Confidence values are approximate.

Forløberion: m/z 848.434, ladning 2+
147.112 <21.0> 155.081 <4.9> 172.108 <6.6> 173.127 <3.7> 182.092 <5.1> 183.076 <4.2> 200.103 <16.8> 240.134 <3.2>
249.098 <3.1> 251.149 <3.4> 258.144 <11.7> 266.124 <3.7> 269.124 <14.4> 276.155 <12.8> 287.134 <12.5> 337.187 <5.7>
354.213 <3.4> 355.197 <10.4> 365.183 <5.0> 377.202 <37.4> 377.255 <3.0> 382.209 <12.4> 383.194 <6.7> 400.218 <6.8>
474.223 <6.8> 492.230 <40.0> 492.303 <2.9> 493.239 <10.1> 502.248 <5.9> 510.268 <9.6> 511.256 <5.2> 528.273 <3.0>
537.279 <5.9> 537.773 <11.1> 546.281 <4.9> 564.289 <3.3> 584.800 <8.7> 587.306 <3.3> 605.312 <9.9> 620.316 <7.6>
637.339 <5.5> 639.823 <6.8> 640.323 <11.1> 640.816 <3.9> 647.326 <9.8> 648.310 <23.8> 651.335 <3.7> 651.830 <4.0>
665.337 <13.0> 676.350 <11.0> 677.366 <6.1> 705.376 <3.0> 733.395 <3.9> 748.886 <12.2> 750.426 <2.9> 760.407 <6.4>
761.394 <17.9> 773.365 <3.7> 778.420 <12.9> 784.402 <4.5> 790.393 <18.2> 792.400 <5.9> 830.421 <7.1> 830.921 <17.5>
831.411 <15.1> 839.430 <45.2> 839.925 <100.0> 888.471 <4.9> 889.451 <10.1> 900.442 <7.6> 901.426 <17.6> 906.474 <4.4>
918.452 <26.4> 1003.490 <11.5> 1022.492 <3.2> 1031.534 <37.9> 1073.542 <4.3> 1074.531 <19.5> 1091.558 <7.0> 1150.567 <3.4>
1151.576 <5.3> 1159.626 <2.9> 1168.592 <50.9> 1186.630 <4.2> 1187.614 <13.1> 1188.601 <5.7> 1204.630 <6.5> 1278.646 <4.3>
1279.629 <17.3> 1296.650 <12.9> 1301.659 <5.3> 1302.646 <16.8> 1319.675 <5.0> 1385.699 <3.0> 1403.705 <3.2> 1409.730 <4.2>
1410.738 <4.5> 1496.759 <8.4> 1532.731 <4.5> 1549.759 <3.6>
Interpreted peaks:
147.112: y(1)
276.155: y(2)
377.202: y(3)
492.230: y(4)
605.312: y(5)
676.350: y(6)
790.393: y(7)
918.452: y(8)
1031.534: y(9)
1168.592: y(10)
584.800: y(10) 2+
1296.650: y(11)
1409.730: y(12)
705.376: y(12) 2+
1496.759: y(13)
748.886: y(13) 2+
784.402: y(14) 2+
200.103: b(2)
287.134: b(3)
400.218: b(4)
528.273: b(5)
665.337: b(6)
778.420: b(7)
906.474: b(8)
1091.558: b(10)
546.281: b(10) 2+
1204.630: b(11)
1319.675: b(12)
1549.759: b(14)
258.144: y(2)-H2O
474.223: y(4)-H2O
587.306: y(5)-H2O
773.365: y(7)-NH3
900.442: y(8)-H2O
901.426: y(8)-NH3
1151.576: y(10)-NH3
1278.646: y(11)-H2O
1279.629: y(11)-NH3
639.823: y(11)-H2O 2+
182.092: b(2)-H2O
183.076: b(2)-NH3
269.124: b(3)-H2O
382.209: b(4)-H2O
383.194: b(4)-NH3
510.268: b(5)-H2O
647.326: b(6)-H2O
648.310: b(6)-NH3
760.407: b(7)-H2O
761.394: b(7)-NH3
888.471: b(8)-H2O
889.451: b(8)-NH3
1003.490: b(9)-NH3
502.248: b(9)-NH3 2+
1073.542: b(10)-H2O
1074.531: b(10)-NH3
537.279: b(10)-H2O 2+
537.773: b(10)-NH3 2+
1186.630: b(11)-H2O
1187.614: b(11)-NH3
1301.659: b(12)-H2O
1302.646: b(12)-NH3
651.335: b(12)-H2O 2+
651.830: b(12)-NH3 2+
1532.731: b(14)-NH3
172.108: a(2)
637.339: a(6)
750.426: a(7)
839.430: precursor-H2O 2+
839.925: precursor-NH3 2+
251.149: internal-HI
266.124: internal-QH
1410.738: y(12) isotope
Candidate sequences:
1. QASIQHIQNAIDTEK - confident, 99%
Molecular formula: C71H118N22O26
Calculated monoisotopic mass: 1694.8588 Da
Share of listed intensity explained: 85%
Bond coverage: 14 of 14
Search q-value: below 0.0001
Measured neutral mass: 1694.853 Da
Residues whose order the peaks leave open: none

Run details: The biological material was derived from Homo sapiens. Recorded for this sample: material: retinal pigment epithelium, organelle-enriched fraction; clinical group: early AMD (Minnesota Grading System stage 2). Protein cleavage by trypsin. Acquisition was done on Orbitrap Fusion Lumos.